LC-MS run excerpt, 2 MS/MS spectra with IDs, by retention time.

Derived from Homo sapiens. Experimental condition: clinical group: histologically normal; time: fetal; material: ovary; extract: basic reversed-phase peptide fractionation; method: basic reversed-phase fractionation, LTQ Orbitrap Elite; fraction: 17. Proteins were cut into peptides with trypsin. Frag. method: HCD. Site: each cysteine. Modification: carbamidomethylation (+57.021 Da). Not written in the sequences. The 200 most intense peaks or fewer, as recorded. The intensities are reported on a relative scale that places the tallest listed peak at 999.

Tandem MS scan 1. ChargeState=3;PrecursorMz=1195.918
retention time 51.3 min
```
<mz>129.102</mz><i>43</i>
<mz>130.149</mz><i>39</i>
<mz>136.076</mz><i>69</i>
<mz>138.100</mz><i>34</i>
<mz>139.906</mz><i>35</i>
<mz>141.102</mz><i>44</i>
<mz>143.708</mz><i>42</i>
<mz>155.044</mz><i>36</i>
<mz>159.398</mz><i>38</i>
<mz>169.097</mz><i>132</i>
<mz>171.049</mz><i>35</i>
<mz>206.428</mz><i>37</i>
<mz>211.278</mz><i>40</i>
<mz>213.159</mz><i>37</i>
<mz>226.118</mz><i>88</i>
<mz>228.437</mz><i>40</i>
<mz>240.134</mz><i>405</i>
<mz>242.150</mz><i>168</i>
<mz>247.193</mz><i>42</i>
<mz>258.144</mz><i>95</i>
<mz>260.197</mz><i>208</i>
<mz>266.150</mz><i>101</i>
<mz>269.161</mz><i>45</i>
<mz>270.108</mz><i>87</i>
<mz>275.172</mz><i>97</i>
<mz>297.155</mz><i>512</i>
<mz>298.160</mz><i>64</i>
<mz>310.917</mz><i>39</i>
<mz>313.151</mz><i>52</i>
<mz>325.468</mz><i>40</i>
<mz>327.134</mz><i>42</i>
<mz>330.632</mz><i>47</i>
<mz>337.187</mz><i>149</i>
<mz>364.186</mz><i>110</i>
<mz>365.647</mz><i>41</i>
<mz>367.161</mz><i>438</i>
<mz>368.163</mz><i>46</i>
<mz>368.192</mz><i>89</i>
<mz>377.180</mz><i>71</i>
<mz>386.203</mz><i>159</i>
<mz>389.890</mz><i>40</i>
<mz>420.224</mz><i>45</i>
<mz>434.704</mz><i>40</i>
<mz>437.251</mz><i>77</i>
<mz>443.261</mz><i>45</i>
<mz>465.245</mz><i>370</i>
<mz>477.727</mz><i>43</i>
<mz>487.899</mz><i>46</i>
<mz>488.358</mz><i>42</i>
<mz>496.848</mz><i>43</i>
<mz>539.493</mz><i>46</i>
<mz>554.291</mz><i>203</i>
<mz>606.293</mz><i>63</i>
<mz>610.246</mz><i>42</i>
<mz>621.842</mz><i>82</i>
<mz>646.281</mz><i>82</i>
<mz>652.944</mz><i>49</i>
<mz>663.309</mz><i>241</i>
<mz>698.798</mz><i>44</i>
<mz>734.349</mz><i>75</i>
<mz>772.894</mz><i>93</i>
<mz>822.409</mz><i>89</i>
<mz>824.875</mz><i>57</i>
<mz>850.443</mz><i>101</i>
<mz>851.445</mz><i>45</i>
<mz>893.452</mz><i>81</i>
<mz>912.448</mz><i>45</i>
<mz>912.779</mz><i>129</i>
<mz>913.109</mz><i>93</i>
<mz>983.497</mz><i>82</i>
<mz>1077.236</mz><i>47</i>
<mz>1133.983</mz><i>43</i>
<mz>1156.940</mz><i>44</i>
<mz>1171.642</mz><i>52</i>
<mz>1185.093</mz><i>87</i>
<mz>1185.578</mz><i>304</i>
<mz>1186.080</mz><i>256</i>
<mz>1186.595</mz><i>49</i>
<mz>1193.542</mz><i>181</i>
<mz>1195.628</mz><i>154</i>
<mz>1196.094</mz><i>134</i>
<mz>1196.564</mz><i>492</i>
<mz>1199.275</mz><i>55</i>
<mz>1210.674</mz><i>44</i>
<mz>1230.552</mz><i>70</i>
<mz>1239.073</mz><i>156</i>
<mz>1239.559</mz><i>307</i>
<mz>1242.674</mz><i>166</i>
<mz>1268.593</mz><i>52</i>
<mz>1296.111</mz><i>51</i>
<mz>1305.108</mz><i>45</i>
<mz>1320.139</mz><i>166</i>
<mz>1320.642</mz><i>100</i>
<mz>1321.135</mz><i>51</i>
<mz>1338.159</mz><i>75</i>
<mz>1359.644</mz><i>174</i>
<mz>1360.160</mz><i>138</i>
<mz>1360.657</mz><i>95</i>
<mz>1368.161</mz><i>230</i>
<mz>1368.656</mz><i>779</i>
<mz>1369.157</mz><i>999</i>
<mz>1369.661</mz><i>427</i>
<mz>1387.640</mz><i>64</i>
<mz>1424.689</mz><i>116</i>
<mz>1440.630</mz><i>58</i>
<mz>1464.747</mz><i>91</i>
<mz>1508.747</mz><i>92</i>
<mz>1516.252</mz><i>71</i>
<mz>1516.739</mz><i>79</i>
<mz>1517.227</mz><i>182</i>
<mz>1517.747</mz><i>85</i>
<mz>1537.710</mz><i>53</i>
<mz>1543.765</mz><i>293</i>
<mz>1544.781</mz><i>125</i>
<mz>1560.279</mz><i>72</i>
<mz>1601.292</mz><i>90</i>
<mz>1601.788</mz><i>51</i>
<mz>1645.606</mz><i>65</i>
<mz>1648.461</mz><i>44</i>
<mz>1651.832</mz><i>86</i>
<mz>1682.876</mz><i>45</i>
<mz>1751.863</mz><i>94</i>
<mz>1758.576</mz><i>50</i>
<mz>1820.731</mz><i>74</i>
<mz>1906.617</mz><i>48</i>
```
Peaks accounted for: y2 +LK at 260.20 | y12 at 1171.64 | y13 +A at 1242.67 | y13^2+ at 621.84 | y16 +GED at 1543.77 | y25^2+ at 1185.58 | y28^2+ +PGD at 1320.14 | y29^2+ +P at 1368.66 | b3 +GSL at 258.14 | b4 +Q at 386.20 | b6 +PA at 554.29 | b9 +PAQ at 850.44 | y1-H2O at 129.10 | y29-H2O^2+ at 1359.64 | b3-H2O at 240.13 | b4-H2O at 368.19 | b5-H2O at 465.25 | internal-PAP at 266.15 | internal-PGD at 270.11 | internal-QPA at 297.16 | internal-PAPA at 337.19 | internal-PPGD at 367.16 | internal-QPA isotope at 298.16 | internal-PPGD isotope at 368.16 | b9 isotope at 851.45 | y25^2+ isotope at 1186.08 | y28^2+ isotope at 1320.64 | y28^2+ 2nd isotope at 1321.14 | y29^2+ isotope at 1369.16 | y29^2+ 2nd isotope at 1369.66 | y16 isotope at 1544.78
Rank 1: GSLQPAPAQPPGDPAAQASVSN(deam)GEDAGGGAGRELVDLK
Probability correct: 85%
Other contenders: GSLQPAPAQPPGDPAAQ(deam)ASVSNGEDAGGGAGRELVDLK 5%
Positional isomers that this scan does not fully resolve.
Calculated mass: 3584.7343 Da
Species: Homo sapiens
Observed mass: 3584.732 Da

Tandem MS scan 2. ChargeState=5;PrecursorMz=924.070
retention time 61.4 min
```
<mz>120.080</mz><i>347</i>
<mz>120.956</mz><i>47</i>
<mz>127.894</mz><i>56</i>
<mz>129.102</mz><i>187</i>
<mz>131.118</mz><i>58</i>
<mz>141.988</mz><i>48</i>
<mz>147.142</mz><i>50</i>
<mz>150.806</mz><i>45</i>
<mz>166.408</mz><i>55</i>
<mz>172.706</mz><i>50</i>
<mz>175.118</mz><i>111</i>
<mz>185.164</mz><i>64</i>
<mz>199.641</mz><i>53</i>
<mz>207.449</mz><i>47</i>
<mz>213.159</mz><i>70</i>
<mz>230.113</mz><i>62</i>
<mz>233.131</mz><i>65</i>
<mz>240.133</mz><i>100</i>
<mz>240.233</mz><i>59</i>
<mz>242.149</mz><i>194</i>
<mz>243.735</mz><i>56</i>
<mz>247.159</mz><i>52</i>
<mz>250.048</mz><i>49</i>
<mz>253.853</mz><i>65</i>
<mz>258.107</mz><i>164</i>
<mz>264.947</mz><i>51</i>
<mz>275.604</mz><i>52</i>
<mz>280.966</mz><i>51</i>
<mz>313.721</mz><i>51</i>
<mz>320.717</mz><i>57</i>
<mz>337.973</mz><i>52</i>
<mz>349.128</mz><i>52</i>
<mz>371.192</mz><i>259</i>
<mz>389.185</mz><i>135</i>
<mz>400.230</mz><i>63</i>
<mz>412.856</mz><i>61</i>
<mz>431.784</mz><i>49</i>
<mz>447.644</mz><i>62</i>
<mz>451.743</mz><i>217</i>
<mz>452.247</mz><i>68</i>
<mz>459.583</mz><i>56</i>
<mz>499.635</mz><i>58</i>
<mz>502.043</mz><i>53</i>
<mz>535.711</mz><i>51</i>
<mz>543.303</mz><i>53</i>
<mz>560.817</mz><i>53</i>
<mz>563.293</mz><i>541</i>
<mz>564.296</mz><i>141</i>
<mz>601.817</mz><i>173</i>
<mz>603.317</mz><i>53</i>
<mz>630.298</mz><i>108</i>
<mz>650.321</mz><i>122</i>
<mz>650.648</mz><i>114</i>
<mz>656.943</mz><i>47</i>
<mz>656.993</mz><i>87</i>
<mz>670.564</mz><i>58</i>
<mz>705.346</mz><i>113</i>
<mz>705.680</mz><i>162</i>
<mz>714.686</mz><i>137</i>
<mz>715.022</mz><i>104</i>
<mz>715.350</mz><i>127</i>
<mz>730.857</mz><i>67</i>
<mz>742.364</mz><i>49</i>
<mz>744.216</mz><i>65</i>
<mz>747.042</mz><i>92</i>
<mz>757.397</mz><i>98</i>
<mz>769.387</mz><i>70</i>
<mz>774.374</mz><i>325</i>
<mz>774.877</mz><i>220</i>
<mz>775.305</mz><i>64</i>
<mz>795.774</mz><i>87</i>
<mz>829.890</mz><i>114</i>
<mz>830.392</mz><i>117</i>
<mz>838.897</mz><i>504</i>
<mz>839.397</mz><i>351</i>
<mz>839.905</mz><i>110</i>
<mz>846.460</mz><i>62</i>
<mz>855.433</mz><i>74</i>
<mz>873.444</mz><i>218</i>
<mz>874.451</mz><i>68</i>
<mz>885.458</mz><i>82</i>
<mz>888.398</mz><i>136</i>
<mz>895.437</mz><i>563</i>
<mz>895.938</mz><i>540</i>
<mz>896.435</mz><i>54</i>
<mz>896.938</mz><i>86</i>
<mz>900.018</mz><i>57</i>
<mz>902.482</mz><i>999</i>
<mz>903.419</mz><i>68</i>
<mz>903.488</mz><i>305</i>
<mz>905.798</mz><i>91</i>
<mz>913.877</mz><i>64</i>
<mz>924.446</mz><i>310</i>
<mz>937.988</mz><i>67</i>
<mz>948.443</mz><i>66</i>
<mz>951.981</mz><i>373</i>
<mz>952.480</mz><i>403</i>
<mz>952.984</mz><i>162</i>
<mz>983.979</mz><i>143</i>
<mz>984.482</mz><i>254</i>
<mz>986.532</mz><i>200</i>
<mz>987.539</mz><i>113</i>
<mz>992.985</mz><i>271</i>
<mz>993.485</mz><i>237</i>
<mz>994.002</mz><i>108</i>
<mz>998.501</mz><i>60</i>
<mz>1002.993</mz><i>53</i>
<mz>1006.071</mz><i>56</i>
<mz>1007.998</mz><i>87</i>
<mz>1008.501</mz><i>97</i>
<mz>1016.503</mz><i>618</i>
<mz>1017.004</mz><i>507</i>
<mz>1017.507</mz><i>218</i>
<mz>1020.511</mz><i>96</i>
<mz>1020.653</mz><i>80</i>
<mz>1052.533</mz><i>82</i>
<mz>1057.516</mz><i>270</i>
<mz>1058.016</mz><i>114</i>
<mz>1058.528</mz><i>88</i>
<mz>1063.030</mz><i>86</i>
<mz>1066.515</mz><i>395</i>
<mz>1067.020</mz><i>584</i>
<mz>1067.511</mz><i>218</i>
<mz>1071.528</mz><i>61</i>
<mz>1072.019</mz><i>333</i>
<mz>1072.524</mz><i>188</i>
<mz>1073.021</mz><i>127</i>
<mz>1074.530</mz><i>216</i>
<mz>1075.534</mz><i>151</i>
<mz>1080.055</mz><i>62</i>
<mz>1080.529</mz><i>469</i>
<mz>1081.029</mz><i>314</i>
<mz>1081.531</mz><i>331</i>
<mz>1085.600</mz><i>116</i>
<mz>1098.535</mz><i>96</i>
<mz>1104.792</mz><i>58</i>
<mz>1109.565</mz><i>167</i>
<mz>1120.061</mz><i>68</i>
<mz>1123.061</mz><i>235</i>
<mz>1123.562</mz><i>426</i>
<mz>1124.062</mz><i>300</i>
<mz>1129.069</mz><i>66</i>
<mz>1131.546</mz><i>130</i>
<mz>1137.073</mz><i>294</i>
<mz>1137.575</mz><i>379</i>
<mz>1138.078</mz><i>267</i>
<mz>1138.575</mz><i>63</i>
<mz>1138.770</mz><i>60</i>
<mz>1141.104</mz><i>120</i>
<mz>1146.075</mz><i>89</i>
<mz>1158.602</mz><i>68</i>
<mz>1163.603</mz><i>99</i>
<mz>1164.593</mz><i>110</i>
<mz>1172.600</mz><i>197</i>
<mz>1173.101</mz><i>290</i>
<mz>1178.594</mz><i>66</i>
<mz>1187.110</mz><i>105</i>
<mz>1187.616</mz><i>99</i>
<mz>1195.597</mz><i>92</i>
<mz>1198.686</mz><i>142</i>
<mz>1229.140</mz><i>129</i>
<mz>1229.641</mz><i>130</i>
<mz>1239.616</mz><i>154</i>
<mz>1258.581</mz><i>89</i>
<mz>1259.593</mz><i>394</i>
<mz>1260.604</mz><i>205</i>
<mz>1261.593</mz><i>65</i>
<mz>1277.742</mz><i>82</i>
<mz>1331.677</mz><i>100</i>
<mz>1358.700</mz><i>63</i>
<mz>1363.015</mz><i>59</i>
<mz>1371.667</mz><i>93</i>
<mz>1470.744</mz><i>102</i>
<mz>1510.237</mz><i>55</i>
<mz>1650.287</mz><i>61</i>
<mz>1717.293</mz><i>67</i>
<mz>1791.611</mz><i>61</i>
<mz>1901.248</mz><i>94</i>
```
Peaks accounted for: y1 +R at 175.12 | y5 at 563.29 | y8 +PNK at 902.48 | y8^2+ at 451.74 | y10 +GD at 1074.53 | y11^2+ +K at 601.82 | y12 +E at 1331.68 | y13^2+ +E at 730.86 | y15^2+ +ES at 838.90 | y16^2+ +L at 895.44 | y17^2+ +I at 951.98 | y19^2+ +QE at 1080.53 | y20^2+ +L at 1137.07 | b3 +M(ox)LQ at 389.19 | b6 +EKQ at 774.37 | b7 +E at 903.42 | b8 +L at 1016.50 | b10 +NE at 1259.59 | b10^2+ at 630.30 | b14^2+ at 855.43 | b17^2+ +STS at 992.99 | b18^2+ +F at 1066.52 | b19^2+ +L at 1123.06 | b20^2+ +V at 1172.60 | b21^2+ +L at 1229.14 | y8-NH3 at 885.46 | y10-NH3 at 1057.52 | y15-H2O^2+ at 829.89 | y18-NH3^2+ at 1008.00 | y19-H2O^2+ at 1071.53 | y19-NH3^2+ at 1072.02 | b8-H2O at 998.50 | b10-CH4SO at 1195.60 | b17-H2O^2+ at 983.98 | b17-NH3^2+ at 984.48 | b20-H2O^2+ at 1163.60 | a2 at 233.13 | internal-LV-CO at 185.16 | internal-LV at 213.16 | internal-QE-CO at 230.11 | internal-LQ at 242.15 | internal-QE at 258.11 | internal-LQE at 371.19 | internal-EPPK at 452.25 | imm F at 120.08 | y5 isotope at 564.30 | y15-H2O^2+ isotope at 830.39 | y15^2+ isotope at 839.40 | y15^2+ 2nd isotope at 839.91 | y16^2+ isotope at 895.94 | y16^2+ 2nd isotope at 896.44 | y16^2+ 3rd isotope at 896.94 | y8 isotope at 903.49 | y17^2+ isotope at 952.48 | y17^2+ 2nd isotope at 952.98 | b17^2+ isotope at 993.49 | y18-NH3^2+ isotope at 1008.50 | b8 isotope at 1017.51 | y10-NH3 isotope at 1058.53 | b18^2+ isotope at 1067.02 | y19-NH3^2+ isotope at 1072.52 | y19-NH3^2+ 2nd isotope at 1073.02 | y10 isotope at 1075.53 | y19^2+ isotope at 1081.03 | y19^2+ 2nd isotope at 1081.53 | b19^2+ isotope at 1123.56 | b19^2+ 2nd isotope at 1124.06 | y20^2+ isotope at 1137.58 | y20^2+ 2nd isotope at 1138.08 | y20^2+ 3rd isotope at 1138.58 | b20^2+ isotope at 1173.10 | b21^2+ isotope at 1229.64 | b10 isotope at 1260.60
Rank 1: M(ox)LQEKQELNEPPKQSTSFLVLQEILESEEKGDPNKPSGFR
Probability correct: 99%
Calculated mass: 4615.3116 Da
Species: Homo sapiens
Observed mass: 4615.314 Da